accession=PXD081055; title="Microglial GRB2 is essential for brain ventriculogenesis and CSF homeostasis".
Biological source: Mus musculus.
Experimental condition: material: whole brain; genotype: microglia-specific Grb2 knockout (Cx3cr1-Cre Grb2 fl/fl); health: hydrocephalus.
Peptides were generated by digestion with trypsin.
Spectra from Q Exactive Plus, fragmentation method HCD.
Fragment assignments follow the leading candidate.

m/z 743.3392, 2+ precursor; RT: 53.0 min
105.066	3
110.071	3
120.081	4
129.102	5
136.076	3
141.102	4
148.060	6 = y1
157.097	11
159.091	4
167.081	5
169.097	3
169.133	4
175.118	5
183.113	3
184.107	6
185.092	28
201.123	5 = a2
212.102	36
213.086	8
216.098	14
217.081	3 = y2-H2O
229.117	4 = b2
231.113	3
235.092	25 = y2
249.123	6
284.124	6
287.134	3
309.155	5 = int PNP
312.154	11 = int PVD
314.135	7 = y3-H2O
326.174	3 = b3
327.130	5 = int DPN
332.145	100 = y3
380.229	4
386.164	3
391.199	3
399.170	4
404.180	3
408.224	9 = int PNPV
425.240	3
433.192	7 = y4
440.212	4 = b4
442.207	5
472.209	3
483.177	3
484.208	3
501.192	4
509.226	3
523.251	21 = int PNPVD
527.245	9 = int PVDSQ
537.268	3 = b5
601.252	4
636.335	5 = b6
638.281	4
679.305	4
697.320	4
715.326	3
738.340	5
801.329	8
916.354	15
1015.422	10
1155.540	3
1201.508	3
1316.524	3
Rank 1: IDPNPVDSQSTPSE (confidence 99%)
Modifications: none
Elemental formula: C61H96N16O27
Monoisotopic mass: 1484.6631 Da
Mass error: +0.5 ppm
Matched intensity: 46%
Precursor neutral mass: 1484.664 Da